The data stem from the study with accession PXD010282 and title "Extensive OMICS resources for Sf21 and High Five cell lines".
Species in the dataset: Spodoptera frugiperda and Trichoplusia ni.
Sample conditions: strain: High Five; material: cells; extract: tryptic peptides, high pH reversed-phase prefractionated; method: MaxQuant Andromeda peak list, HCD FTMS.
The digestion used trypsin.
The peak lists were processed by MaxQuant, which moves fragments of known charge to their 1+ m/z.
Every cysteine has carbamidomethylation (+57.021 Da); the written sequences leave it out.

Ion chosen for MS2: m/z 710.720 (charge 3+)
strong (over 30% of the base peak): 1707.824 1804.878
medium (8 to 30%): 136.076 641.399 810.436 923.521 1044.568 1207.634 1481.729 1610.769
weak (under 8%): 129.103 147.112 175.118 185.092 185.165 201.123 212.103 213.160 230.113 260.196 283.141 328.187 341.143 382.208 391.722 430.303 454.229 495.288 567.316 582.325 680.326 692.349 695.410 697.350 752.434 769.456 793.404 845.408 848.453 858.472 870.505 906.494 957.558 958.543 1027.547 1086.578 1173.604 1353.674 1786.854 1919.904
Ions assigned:
m/z 129.10: y1-H2O
m/z 136.08: Y immonium
m/z 147.11: y1
m/z 201.12: a2
m/z 260.20: y2
m/z 283.14: internal-PNA
m/z 341.14: internal-PEN
m/z 382.21: internal-PNAV
m/z 430.30: y4
m/z 454.23: internal-PENL
m/z 567.32: internal-PENLL
m/z 641.40: y6
m/z 680.33: b6-NH3
m/z 697.35: b6
m/z 752.43: y7-NH3
m/z 769.46: y7
m/z 793.40: b7-NH3
m/z 810.44: b7
m/z 870.51: y8
m/z 906.49: b8-NH3
m/z 923.52: b8
m/z 1027.55: y10-NH3
m/z 1044.57: y10
m/z 1086.58: b9
m/z 1173.60: b10
m/z 1207.63: y11
Possible peptides:
1. DIKPENLLYSSTQPNAVLK | very high
Modified residues: none | Intensity explained: 38% | Measured neutral mass: 2129.138 Da | Order not fixed by the main ion series: D1-N6, P14-N15, A16-V17